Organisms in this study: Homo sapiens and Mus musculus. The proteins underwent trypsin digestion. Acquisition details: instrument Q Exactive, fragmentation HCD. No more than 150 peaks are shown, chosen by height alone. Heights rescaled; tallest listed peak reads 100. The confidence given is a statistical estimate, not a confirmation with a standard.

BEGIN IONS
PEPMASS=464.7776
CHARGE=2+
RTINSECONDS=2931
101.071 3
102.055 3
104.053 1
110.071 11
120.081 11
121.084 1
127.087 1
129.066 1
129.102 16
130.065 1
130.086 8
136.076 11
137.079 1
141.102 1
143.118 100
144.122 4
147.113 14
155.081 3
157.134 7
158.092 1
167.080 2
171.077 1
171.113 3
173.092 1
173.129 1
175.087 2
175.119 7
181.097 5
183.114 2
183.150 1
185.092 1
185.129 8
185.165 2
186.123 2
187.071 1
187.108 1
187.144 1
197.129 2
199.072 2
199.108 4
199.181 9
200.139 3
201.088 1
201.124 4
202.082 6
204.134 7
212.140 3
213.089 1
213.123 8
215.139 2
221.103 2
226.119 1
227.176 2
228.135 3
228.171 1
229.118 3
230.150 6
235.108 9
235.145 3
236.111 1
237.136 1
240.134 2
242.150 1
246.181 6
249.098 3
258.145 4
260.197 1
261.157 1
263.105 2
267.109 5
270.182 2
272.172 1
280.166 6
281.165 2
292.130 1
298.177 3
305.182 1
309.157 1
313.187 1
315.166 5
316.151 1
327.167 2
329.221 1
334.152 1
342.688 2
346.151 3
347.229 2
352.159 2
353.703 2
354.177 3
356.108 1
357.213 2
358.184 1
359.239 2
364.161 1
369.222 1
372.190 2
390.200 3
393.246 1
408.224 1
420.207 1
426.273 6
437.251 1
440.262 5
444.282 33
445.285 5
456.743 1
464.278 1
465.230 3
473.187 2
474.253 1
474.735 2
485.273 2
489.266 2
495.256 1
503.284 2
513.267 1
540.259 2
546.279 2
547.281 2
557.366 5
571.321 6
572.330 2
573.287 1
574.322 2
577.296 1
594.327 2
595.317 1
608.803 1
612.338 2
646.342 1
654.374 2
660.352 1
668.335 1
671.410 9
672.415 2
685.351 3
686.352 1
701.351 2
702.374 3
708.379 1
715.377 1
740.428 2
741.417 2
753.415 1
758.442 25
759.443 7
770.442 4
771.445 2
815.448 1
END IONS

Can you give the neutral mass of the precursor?
Multiplying (m/z − 1.00728) by 2 gives a neutral mass of 927.541 Da.

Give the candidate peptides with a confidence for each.
(+57.02)-ISNLPTVK (strong, 85%)

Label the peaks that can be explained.
147.113  y1
246.181  y2
347.229  y3
444.282  y4
557.366  y5
671.410  y6
758.442  y7
171.113  b1
258.145  b2
372.190  b3
485.273  b4
129.102  y1-H2O
130.086  y1-NH3
228.171  y2-H2O
329.221  y3-H2O
426.273  y4-H2O
270.182  y5-H2O(2+)
740.428  y7-H2O
741.417  y7-NH3
240.134  b2-H2O
354.177  b3-H2O
143.118  a1
230.150  a2
173.129  internal TV-CO
181.097  internal PT-H2O
183.114  internal TV-H2O
199.108  internal PT
200.139  internal NL-CO
201.124  internal TV
202.082  internal SN
228.135  internal NL
280.166  internal PTV-H2O
298.177  internal PTV
315.166  internal SNL
144.122  a1 isotope
445.285  y4 isotope
672.415  y6 isotope
759.443  y7 isotope

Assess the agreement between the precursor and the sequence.
The expected m/z is 464.7767, making the error +1.8 ppm.